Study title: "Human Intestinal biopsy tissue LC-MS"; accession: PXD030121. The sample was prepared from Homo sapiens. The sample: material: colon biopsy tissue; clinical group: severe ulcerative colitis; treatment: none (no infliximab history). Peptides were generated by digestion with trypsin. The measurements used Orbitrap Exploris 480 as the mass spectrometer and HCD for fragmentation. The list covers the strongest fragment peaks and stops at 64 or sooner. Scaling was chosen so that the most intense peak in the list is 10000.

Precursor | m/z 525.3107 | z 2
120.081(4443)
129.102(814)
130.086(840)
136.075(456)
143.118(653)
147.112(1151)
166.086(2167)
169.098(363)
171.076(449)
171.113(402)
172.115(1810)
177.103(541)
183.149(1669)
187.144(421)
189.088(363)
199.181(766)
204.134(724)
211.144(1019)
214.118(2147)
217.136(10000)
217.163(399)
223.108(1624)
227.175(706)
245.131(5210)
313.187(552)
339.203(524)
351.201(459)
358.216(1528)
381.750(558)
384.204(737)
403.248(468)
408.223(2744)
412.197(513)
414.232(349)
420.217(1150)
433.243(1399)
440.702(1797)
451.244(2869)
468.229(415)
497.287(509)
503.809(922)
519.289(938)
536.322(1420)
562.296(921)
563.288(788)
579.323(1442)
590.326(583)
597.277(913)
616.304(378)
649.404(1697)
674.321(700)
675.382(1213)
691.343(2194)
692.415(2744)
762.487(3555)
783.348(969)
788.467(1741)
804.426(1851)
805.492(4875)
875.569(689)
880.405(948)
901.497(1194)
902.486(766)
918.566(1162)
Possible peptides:
1. MLLLK[Carbamyl]GFGK (0.90)
Calculated monoisotopic mass: 1048.6103 Da | Intensity explained: 49% | Bond coverage: 8 of 8 | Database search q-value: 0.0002 | Protein: Pyridoxine-5'-phosphate oxidase (PNPO, Q9NVS9) | Neutral mass: 1048.607 Da
Peak labels: 120.081 is immonium F | 129.102 is y1-H2O | 130.086 is y1-NH3 | 147.112 is y1 | 199.181 is internal LL-CO | 204.134 is y2 | 217.136 is a2 | 227.175 is internal LL | 245.131 is b2 | 313.187 is b5-NH3 2+ | 351.201 is y3 | 358.216 is b3 | 403.248 is y7 2+ | 408.223 is y4 | 562.296 is y5-NH3 | 579.323 is y5 | 675.382 is y6-NH3 | 692.415 is y6 | 788.467 is y7-NH3 | 805.492 is y7 | 918.566 is y8